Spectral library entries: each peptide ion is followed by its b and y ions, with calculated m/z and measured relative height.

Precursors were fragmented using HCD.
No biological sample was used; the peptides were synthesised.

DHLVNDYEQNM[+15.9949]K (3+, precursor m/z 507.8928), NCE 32
```
147.113 [5%] "y(1)"
253.093 [43%] "b(2)"
268.628 [3%] "y(4)++"
290.148 [3%] "b(5)++"
294.148 [8%] "y(2)"
347.661 [6%] "b(6)++"
366.177 [61%] "b(3)"
408.191 [19%] "y(3)"
414.681 [3%] "y(6)++"
465.246 [38%] "b(4)"
536.250 [25%] "y(4)"
579.289 [20%] "b(5)"
665.292 [48%] "y(5)"
694.315 [100%] "b(6)"
828.356 [6%] "y(6)"
857.379 [11%] "b(7)"
986.421 [3%] "b(8)"
```

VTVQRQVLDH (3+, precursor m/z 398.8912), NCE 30
```
156.077 [100%] "y(1)"
201.123 [29%] "b(2)"
271.104 [45%] "y(2)"
384.188 [13%] "y(3)"
448.241 [25%] "y(7)++"
483.256 [2%] "y(4)"
497.775 [66%] "y(8)++"
548.299 [80%] "y(9)++"
712.410 [11%] "b(6)"
767.416 [2%] "y(6)"
895.474 [9%] "y(7)"
```

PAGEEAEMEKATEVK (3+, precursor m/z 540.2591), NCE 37
```
147.113 [87%] "y(1)"
169.097 [52%] "b(2)"
226.119 [23%] "b(3)"
246.181 [100%] "y(2)"
338.205 [3%] "y(6)++"
355.161 [37%] "b(4)"
375.224 [10%] "y(3)"
468.247 [14%] "y(8)++"
476.271 [34%] "y(4)"
484.204 [33%] "b(5)"
532.768 [4%] "y(9)++"
547.309 [56%] "y(5)"
555.241 [31%] "b(6)"
568.287 [18%] "y(10)++"
572.253 [4%] "b(11)++"
632.808 [15%] "y(11)++"
675.404 [45%] "y(6)"
684.284 [42%] "b(7)"
697.329 [4%] "y(12)++"
725.840 [26%] "y(13)++"
761.359 [31%] "y(14)++"
804.446 [48%] "y(7)"
815.324 [9%] "b(8)"
935.487 [51%] "y(8)"
944.367 [13%] "b(9)"
1064.529 [33%] "y(9)"
1135.566 [33%] "y(10)"
1264.609 [10%] "y(11)"
```

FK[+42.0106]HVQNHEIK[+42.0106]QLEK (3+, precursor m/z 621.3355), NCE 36
```
147.113 [87%] "y(1)"
276.155 [44%] "y(2)"
318.181 [78%] "b(2)"
389.239 [53%] "y(3)"
455.240 [83%] "b(3)"
467.238 [29%] "b(7)++"
517.298 [29%] "y(4)"
531.759 [91%] "b(8)++"
533.798 [16%] "y(8)++"
554.309 [13%] "b(4)"
588.301 [30%] "b(9)++"
590.820 [8%] "y(9)++"
654.849 [10%] "y(10)++"
673.354 [87%] "b(10)++"
682.367 [30%] "b(5)"
687.404 [59%] "y(5)"
704.383 [37%] "y(11)++"
737.383 [36%] "b(11)++"
772.913 [100%] "y(12)++"
796.410 [28%] "b(6)"
800.488 [80%] "y(6)"
857.965 [9%] "y(13)++"
858.447 [47%] "b(13)++"
929.530 [65%] "y(7)"
1062.512 [8%] "b(8)"
1066.589 [11%] "y(8)"
1175.596 [28%] "b(9)"
```

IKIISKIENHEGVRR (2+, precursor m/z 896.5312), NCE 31
```
175.119 [100%] "y(1)"
242.186 [50%] "b(2)"
355.270 [50%] "b(3)"
487.310 [40%] "y(4)"
619.342 [20%] "y(10)++"
662.858 [10%] "y(11)++"
719.400 [20%] "y(12)++"
775.942 [40%] "y(13)++"
796.565 [20%] "b(7)"
867.454 [40%] "y(7)"
1109.581 [20%] "y(9)"
1305.753 [10%] "b(11)"
1324.708 [20%] "y(11)"
1617.943 [20%] "b(14)"
```

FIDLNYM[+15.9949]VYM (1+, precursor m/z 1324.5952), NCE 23
```
559.225 [13%] "y(4)"
603.314 [12%] "b(5)"
722.289 [24%] "y(5)"
766.377 [35%] "b(6)"
836.332 [13%] "y(6)"
913.412 [46%] "b(7)"
1012.481 [100%] "b(8)"
1064.443 [11%] "y(8)"
1175.544 [48%] "b(9)"
```

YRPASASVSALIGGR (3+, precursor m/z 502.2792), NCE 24
```
175.119 [4%] "y(1)"
201.627 [3%] "y(4)++"
232.140 [7%] "y(2)"
258.169 [10%] "y(5)++"
289.162 [82%] "y(3)"
293.687 [2%] "y(6)++"
320.172 [4%] "b(2)"
323.669 [3%] "b(6)++"
337.203 [5%] "y(7)++"
367.185 [14%] "b(7)++"
386.737 [2%] "y(8)++"
402.246 [100%] "y(4)"
416.719 [11%] "b(8)++"
417.224 [4%] "b(3)"
460.235 [28%] "b(9)++"
488.262 [2%] "b(4)"
495.754 [15%] "b(10)++"
515.330 [75%] "y(5)"
552.296 [18%] "b(11)++"
575.294 [3%] "b(5)"
586.367 [40%] "y(6)"
608.838 [5%] "b(12)++"
637.349 [1%] "b(13)++"
646.331 [17%] "b(6)"
673.399 [93%] "y(7)"
733.363 [39%] "b(7)"
772.468 [5%] "y(8)"
832.431 [27%] "b(8)"
859.500 [2%] "y(9)"
919.463 [7%] "b(9)"
990.500 [27%] "b(10)"
1103.584 [14%] "b(11)"
```

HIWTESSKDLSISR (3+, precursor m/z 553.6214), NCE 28
```
175.119 [4%] "y(1)"
251.150 [45%] "b(2)"
262.151 [4%] "y(2)"
375.235 [6%] "y(3)"
409.740 [7%] "y(7)++"
437.230 [6%] "b(3)"
453.256 [4%] "y(8)++"
462.267 [22%] "y(4)"
496.772 [16%] "y(9)++"
538.277 [4%] "b(4)"
542.757 [22%] "b(9)++"
561.293 [7%] "y(10)++"
575.351 [20%] "y(5)"
599.299 [6%] "b(10)++"
611.817 [16%] "y(11)++"
642.815 [1%] "b(11)++"
667.320 [9%] "b(5)"
690.378 [42%] "y(6)"
704.857 [100%] "y(12)++"
754.352 [4%] "b(6)"
761.399 [30%] "y(13)++"
818.473 [4%] "y(7)"
841.384 [4%] "b(7)"
905.505 [3%] "y(8)"
992.537 [4%] "y(9)"
1121.580 [3%] "y(10)"
1222.627 [1%] "y(11)"
```

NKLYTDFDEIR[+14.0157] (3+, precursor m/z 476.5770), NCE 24
```
189.135 [11%] "y(1)"
243.145 [11%] "b(2)"
273.648 [5%] "y(4)++"
302.219 [29%] "y(2)"
310.674 [3%] "b(5)++"
347.182 [25%] "y(5)++"
356.229 [11%] "b(3)"
368.187 [10%] "b(6)++"
404.695 [2%] "y(6)++"
431.261 [49%] "y(3)"
441.721 [2%] "b(7)++"
455.219 [2%] "y(7)++"
499.235 [2%] "b(8)++"
519.293 [22%] "b(4)"
536.751 [2%] "y(8)++"
546.288 [100%] "y(4)"
620.340 [8%] "b(5)"
657.340 [14%] "y(10)++"
693.357 [37%] "y(5)"
735.367 [59%] "b(6)"
808.384 [17%] "y(6)"
882.436 [3%] "b(7)"
909.431 [3%] "y(7)"
997.463 [3%] "b(8)"
```